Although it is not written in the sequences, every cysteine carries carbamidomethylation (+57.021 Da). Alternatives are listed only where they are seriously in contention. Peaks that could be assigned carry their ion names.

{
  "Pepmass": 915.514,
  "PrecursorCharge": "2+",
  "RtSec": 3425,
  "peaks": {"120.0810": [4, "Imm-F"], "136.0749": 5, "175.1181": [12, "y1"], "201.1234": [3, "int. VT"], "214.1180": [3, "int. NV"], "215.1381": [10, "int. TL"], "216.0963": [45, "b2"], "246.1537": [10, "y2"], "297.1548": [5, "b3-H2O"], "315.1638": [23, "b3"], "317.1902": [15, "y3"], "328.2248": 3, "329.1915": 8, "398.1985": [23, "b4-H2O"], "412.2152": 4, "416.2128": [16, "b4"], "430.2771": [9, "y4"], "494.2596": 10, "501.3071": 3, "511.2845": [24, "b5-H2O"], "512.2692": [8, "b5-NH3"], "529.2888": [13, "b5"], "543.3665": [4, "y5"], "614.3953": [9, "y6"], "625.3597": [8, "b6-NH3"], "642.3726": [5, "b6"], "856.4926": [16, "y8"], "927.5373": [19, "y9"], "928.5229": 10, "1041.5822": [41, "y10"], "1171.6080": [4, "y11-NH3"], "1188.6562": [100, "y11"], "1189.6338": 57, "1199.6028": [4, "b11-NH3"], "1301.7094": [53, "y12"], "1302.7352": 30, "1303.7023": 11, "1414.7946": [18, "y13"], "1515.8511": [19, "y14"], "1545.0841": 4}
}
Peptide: TNVTLIFNANQALLAAR
Conf.: 0.99
Formula: C81H136N24O24; Cleavages seen: 14 of 16; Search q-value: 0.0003; From protein: Transaldolase (tal, P19669); Location: 105-121; Organism: Bacillus subtilis; Precursor neutral mass: 1829.013 Da; Residues whose order the peaks leave open: T1-N2, N10-Q11

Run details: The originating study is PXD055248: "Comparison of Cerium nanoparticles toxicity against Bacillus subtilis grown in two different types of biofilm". Taxonomy: Bacillus subtilis. The sample: strain: NCIB3610. Proteins were digested with trypsin. Spectrometer: Q Exactive.